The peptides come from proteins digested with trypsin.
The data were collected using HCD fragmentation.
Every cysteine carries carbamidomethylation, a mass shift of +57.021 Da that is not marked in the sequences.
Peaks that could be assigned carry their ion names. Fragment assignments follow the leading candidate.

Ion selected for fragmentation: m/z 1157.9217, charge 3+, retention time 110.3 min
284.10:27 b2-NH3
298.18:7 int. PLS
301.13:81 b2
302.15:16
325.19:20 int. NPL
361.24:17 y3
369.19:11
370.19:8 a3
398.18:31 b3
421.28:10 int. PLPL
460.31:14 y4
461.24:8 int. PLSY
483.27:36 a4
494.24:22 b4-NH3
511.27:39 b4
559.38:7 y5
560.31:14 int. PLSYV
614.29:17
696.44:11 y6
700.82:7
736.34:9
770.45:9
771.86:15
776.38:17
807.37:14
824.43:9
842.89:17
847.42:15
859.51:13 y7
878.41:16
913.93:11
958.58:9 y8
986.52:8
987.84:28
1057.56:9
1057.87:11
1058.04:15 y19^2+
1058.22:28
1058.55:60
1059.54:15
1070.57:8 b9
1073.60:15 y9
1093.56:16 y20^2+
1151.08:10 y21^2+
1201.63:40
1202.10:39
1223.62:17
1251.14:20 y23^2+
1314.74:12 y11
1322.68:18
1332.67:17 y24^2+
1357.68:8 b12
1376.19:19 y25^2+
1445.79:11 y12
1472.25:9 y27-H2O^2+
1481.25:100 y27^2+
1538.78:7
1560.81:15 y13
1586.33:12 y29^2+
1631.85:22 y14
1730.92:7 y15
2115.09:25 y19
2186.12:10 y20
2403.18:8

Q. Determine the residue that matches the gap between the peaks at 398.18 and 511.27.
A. gap=113.09; residue=leucine or isoleucine (L/I); residue mass=113.08

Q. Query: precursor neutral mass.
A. Take the m/z, subtract 1.00728, multiply what remains by 3, and you get 3470.743 Da.

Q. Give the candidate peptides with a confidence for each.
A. WNPLPLSYVTDAPDATVADMLQDVYHVVTLK
How sure: very high